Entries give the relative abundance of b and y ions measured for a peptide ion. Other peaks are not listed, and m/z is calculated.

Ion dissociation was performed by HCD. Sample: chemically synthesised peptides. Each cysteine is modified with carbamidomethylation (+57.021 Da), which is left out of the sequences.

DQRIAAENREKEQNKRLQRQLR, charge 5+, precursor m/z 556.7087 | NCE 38
175.119 100 y1
244.093 24 b2
288.203 13 y2
366.572 15 y8^3+
400.194 40 b3
404.586 10 y9^3+
407.256 16 y6^2+
416.262 22 y3
447.272 77 y10^3+
490.287 14 y11^3+
513.278 11 b4
527.773 20 b9^2+
532.985 47 y12^3+
575.999 41 y13^3+
584.315 21 b5
655.352 36 b6
656.342 23 b11^2+
656.344 23 b16^3+
720.863 19 b12^2+
732.740 13 y17^3+
734.926 10 y11^2+
736.725 17 b18^3+
756.419 40 y18^3+
784.395 59 b7

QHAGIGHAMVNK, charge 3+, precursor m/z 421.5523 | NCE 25
147.113 23 y1
261.156 16 y2
266.125 13 b2
350.184 25 y6^2+
351.178 7 b7^2+
360.224 11 y3
378.695 37 y7^2+
386.696 5 b8^2+
435.237 6 y8^2+
452.216 2 b9^2+
463.747 40 y9^2+
491.265 34 y4
499.266 100 y10^2+
507.267 5 b5
558.772 14 b11^2+
562.302 69 y5
564.289 7 b6
567.795 9 y11^2+
699.361 6 y6
756.382 15 y7

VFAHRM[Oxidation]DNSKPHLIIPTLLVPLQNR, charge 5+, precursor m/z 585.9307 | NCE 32
175.119 3 y1
247.144 2 b2
289.162 1 y2
314.182 35 y5^2+
363.716 2 y6^2+
417.220 10 y3
517.261 2 b13^3+
530.305 10 y4
554.956 6 b14^3+
592.651 21 b15^3+
611.341 2 b5
625.002 3 b16^3+
627.357 100 y5
658.684 9 b17^3+
696.379 4 b18^3+
726.426 6 y6
775.388 4 b13^2+
831.930 10 b14^2+
839.510 2 y7
873.404 1 b7
888.472 24 b15^2+
987.523 12 b17^2+
1044.065 9 b18^2+
1100.607 1 b19^2+

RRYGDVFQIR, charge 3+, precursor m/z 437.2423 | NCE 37
157.108 10 b2^2+
175.119 54 y1
238.640 1 b3^2+
267.151 4 b4^2+
282.169 2 y4^2+
288.203 17 y2
313.210 1 b2
324.664 100 b5^2+
374.198 18 b6^2+
416.262 34 y3
447.733 26 b7^2+
476.273 1 b3
511.762 26 b8^2+
533.294 4 b4
563.330 48 y4
568.304 2 b9^2+
577.309 4 y9^2+
648.321 2 b5
662.398 32 y5
747.390 2 b6
777.425 3 y6
834.447 3 y7
894.458 3 b7
997.510 4 y8
1022.517 1 b8

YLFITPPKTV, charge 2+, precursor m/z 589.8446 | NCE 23
118.086 2 y1
219.134 5 y2
277.155 59 b2
321.695 3 y6^2+
347.229 2 y3
424.223 49 b3
444.282 5 y4
451.771 13 y8^2+
480.781 1 b8^2+
531.305 4 b9^2+
537.307 13 b4
541.334 100 y5
638.355 18 b5
642.382 89 y6
735.408 1 b6
755.466 31 y7
832.460 1 b7
902.535 64 y8
960.555 1 b8
1015.619 3 y9
1061.603 3 b9

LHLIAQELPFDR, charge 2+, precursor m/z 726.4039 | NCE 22
175.119 10 y1
251.150 100 b2
290.146 2 y2
364.234 85 b3
437.214 1 y3
477.318 36 b4
534.267 53 y4
548.355 24 b5
601.332 3 y10^2+
647.351 18 y5
669.862 33 y11^2+
676.414 12 b6
776.394 13 y6
805.457 14 b7
904.452 20 y7
918.541 27 b8
975.489 41 y8
1015.594 1 b9
1088.573 35 y9
1162.662 1 b10
1201.658 47 y10
1277.689 3 b11

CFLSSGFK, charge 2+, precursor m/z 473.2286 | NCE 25
147.113 6 y1
308.106 35 b2
421.190 9 b3
438.235 11 y4
525.267 54 y5
638.351 100 y6
785.419 24 y7

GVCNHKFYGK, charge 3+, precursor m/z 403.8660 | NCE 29
147.113 14 y1
157.097 11 b2
204.134 14 y2
367.198 8 y3
390.214 8 y6^2+
422.200 3 b7^2+
447.235 8 y7^2+
514.266 13 y4
527.250 100 y8^2+
576.785 4 y9^2+
642.361 5 y5
779.420 7 y6

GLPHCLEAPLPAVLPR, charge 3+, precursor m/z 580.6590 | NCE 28
171.113 3 b2
175.119 2 y1
268.166 4 b3
272.172 4 y2
326.711 83 y6^2+
383.253 1 y7^2+
385.256 6 y3
404.195 1 b7^2+
405.224 1 b4
431.779 2 y8^2+
439.713 5 b8^2+
484.324 15 y4
488.239 39 b9^2+
544.781 5 b10^2+
555.361 15 y5
565.255 2 b5
593.308 1 b11^2+
628.826 1 b12^2+
652.414 100 y6
668.376 2 y12^2+
678.339 3 b6
765.498 4 y7
783.429 1 b15^2+
785.432 1 y14^2+
807.382 7 b7
862.551 6 y8
878.419 27 b8
933.588 1 y9
975.472 2 b9
1088.556 12 b10

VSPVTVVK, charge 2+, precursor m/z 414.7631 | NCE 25
147.113 4 y1
187.108 23 b2
246.181 2 y2
284.160 1 b3
321.713 100 y6^2+
345.250 2 y3
365.229 8 y7^2+
446.297 10 y4
484.277 1 b5
545.366 6 y5
583.345 1 b6
642.419 60 y6
729.451 14 y7

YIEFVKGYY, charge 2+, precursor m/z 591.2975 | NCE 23
182.081 13 y1
277.155 42 b2
345.145 1 y2
402.166 1 y3
406.197 11 b3
453.224 1 y7^2+
500.761 1 b8^2+
509.766 3 y8^2+
530.261 10 y4
553.266 3 b4
629.329 10 y5
652.334 2 b5
776.398 23 y6
780.429 1 b6
837.451 3 b7
905.440 100 y7
1000.514 11 b8
1018.524 7 y8

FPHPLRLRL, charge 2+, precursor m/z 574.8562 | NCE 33
132.102 29 y1
245.128 11 b2
288.203 10 y2
382.187 56 b3
384.266 18 y6^2+
452.796 100 y7^2+
501.322 46 y8^2+
509.309 21 b8^2+
767.525 46 y6
904.584 16 y7

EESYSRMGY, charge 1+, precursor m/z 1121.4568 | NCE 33
239.103 3 y2
259.092 13 b2
346.124 24 b3
370.143 13 y3
526.244 12 y4
613.276 13 y5
752.321 60 b6
776.340 8 y6
863.372 100 y7
883.361 9 b7
940.383 25 b8
992.414 56 y8